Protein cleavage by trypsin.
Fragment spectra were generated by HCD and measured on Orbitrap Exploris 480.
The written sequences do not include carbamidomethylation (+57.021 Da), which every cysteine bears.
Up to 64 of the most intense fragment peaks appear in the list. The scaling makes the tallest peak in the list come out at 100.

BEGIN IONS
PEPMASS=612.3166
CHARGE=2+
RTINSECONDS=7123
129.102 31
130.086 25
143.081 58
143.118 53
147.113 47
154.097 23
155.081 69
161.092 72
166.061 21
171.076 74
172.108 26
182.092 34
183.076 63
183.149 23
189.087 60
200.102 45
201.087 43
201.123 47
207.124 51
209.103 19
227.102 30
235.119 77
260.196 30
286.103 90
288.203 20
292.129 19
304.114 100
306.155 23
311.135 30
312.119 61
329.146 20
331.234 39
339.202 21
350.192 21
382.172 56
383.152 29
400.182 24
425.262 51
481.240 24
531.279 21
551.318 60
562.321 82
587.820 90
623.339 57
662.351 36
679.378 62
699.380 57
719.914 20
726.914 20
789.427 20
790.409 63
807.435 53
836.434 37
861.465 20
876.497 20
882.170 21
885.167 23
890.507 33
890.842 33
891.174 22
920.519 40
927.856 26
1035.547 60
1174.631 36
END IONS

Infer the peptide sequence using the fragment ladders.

The neutral mass calculated from the precursor m/z 612.3166 and charge 2+ is 1222.619 Da.

Reading from the C-terminal end, the y series starts at water plus a proton (19.018):
y1 147.113: +128.095 = K
y2 260.196: +113.083 = L/I
y3 331.234: +71.038 = A
y5 551.318: +220.084 = possibly G + Y
y6 679.378: +128.060 = Q
y7 807.435: +128.057 = Q
y8 920.519: +113.084 = L/I
y9 1035.547: +115.028 = D
Gap from the last y ion to MH+: 188.08 = possibly G + M, or S + T

Start at 1.007 (a proton) and follow the b series from the N-terminus:
b2 189.087: +188.080 = possibly G + M, or S + T
b3 304.114: +115.027 = D

What the steps support is [188.080]DLQQ[220.084]ALK; they leave the rest open. L stands for leucine or isoleucine, which have the same mass.

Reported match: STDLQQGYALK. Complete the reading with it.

Gap 188.080 -> ST (188.080)
Gap 220.084 -> GY (220.085)
Whole peptide: calculated 1222.619 Da, measured 1222.619.

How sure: almost certain, 99%
Peak labels: 129.10 -> y1-H2O, 130.09 -> y1-NH3, 147.11 -> y1, 161.09 -> a2, 171.08 -> b2-H2O, 189.09 -> b2, 260.20 -> y2, 286.10 -> b3-H2O, 292.13 -> internal-GYA, 304.11 -> b3, 331.23 -> y3, 551.32 -> y5, 662.35 -> y6-NH3, 679.38 -> y6, 790.41 -> y7-NH3, 807.44 -> y7, 920.52 -> y8, 1035.55 -> y9